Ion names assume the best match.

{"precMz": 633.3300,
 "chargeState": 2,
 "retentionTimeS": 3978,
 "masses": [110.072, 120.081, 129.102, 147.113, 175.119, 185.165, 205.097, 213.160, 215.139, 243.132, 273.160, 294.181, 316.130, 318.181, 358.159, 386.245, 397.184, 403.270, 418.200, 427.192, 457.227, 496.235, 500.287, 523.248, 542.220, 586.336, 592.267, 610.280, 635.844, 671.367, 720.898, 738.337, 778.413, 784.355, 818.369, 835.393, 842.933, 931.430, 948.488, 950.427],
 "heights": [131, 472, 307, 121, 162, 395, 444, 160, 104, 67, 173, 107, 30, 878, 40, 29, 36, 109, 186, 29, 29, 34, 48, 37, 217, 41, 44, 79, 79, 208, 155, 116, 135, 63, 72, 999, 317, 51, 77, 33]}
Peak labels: y1 (147.113) | y2 (294.181) | y4 (523.248) | y5 (610.280) | y7 (738.337) | y8 (835.393) | y8^2 (418.200) | b2 (205.097) | b3 (318.181) | y1-18 (129.102) | y5-18 (592.267) | y8-17 (818.369) | internal-PGASN (427.192) | internal-PGASND (542.220) | imm F (120.081)
Peptide call: FGLLPGASNDFK, 0.99
Calculated monoisotopic mass: 1264.6452 Da | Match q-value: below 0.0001 | Precursor neutral mass: 1264.645 Da

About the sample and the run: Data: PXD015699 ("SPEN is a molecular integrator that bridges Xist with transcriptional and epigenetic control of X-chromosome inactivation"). Organism: Mus musculus. Sample conditions: material: nuclear extract; extract: GFP-trap immunoprecipitate. The digesting enzyme was trypsin. Spectra were acquired by HCD fragmentation; the instrument was Q Exactive HF-X.